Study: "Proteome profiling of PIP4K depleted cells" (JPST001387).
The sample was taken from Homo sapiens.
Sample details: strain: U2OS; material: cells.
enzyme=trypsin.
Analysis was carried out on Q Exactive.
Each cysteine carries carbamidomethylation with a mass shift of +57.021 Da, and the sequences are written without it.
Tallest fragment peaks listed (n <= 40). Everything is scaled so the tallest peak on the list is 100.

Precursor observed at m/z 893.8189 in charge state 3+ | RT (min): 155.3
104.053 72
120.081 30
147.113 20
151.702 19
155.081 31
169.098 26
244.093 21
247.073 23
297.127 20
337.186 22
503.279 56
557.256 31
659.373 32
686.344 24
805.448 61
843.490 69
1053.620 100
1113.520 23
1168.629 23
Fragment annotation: 147.113 [y1], 503.279 [y4], 659.373 [y6], 843.490 [y8], 1053.620 [y10], 805.448 [y16^2], 686.344 [b6], 155.081 [internal PG], 244.093 [internal DQ], 557.256 [internal PGLSSD]
Candidates, best first:
#1 ESLDQIIVATPGLSSDPIALGVLQDK (confidence 0.90)
Chemical formula: C118H199N29O41 | Monoisotopic mass: 2678.4378 Da | Bond coverage: 7 of 25 | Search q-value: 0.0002 | From protein: Ubiquitin-like protein 7 (UBL7, Q96S82) | Residues: 138-163 | Measured neutral mass: 2678.435 Da